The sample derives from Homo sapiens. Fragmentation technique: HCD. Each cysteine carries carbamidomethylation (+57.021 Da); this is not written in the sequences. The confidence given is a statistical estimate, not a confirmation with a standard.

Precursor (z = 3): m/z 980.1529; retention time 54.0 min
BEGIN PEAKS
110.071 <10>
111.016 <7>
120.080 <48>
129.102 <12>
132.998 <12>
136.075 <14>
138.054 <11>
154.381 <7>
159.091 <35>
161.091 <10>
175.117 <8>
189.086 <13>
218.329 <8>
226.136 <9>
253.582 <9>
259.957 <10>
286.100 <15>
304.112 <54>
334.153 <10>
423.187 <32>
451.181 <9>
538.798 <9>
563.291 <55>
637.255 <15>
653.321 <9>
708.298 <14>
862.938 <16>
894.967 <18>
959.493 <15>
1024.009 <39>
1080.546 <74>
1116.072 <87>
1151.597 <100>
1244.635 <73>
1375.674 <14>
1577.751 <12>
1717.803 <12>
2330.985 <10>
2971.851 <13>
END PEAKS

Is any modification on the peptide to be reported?
No reportable modification.

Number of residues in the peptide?
25 residues.

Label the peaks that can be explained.
F immonium at 120.08, W immonium at 159.09, a2+ at 161.09, y1+ at 175.12, b2+ at 189.09, b3-H2O+ at 286.10, b3+ at 304.11, int. FW at 334.15, a4+ at 423.19, b4+ at 451.18, y4+ at 563.29, b5+ at 637.26, b6+ at 708.30, y15++ at 894.97, y16++ at 959.49, y17++ at 1024.01, y18++ at 1080.55, y19++ at 1116.07, y20++ at 1151.60, y21++ at 1244.64, y23++ at 1375.67, b14+ at 1577.75

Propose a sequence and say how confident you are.
TSDFWAALEEASRLPVKEVMDTWTR
P(correct): 99%

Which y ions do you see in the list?
y1, y4, y15, y16, y17, y18, y19, y20, y21 and y23.

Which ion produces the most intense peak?
For m/z 1151.597, the assignment is y20++: the last 20 residues (AALEEASRLPVKEVMDTWTR), charge 2+.

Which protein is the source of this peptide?
Glutamyl aminopeptidase (ENPEP, Q07075), residues 516 to 540.

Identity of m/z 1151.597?
The peak at m/z 1151.597 comes from y20++, that is, the last 20 residues (AALEEASRLPVKEVMDTWTR), charge 2+.